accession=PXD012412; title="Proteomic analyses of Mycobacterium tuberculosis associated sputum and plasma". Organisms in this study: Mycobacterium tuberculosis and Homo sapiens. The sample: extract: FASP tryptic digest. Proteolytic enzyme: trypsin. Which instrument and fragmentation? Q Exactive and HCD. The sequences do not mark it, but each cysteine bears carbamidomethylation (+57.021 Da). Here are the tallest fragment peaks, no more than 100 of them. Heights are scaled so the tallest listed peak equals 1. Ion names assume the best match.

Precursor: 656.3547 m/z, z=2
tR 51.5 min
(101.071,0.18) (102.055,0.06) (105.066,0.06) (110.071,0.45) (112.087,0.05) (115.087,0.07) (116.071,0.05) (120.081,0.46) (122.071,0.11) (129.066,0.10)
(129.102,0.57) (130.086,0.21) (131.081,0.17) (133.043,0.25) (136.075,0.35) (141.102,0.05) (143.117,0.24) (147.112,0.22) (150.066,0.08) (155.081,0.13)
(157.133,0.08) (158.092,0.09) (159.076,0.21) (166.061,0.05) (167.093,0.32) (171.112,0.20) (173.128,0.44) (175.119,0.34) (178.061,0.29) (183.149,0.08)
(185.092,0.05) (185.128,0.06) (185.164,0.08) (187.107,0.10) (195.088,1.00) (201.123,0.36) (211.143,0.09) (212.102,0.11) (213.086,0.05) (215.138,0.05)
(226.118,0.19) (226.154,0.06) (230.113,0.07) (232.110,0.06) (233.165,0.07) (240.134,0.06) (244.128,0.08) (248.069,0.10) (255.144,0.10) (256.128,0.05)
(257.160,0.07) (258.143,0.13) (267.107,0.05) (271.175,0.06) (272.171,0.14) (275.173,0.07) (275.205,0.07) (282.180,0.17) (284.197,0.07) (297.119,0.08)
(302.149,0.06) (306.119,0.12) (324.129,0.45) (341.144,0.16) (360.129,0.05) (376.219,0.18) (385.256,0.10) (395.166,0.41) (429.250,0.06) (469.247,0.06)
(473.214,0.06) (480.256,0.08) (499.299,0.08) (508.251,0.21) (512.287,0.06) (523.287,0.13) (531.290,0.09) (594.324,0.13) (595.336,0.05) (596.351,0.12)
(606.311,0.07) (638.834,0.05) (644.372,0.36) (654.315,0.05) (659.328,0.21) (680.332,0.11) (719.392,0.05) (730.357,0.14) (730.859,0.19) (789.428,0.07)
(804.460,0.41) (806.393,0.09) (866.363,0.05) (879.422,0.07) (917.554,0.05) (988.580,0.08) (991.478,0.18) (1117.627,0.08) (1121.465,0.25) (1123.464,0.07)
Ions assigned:
101.071 immonium Q
102.055 immonium E
110.071 immonium H
120.081 immonium F
129.102 y1-H2O
130.086 y1-NH3
147.112 y1
167.093 a2
195.088 b2
257.160 y2-H2O
258.143 y2-NH3
275.173 y2
282.180 int(ALP)
306.119 b3-H2O
324.129 b3
376.219 y3
395.166 b4
429.250 int(PLAF)
480.256 a5
508.251 b5
523.287 y4
594.324 y5
789.428 b8
804.460 y7
988.580 y9
1117.627 y10
Call: GHEALPLAFTQK (confidence 0.99)
Modified residues: none; Chemical formula: C60H94N16O17; Calculated monoisotopic mass: 1310.6983 Da; Mass error: -2.6 ppm; Share of listed intensity explained: 42%; Bonds covered: 9 of 11; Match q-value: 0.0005; Observed mass: 1310.695 Da; Specificity: one end was not made by the enzyme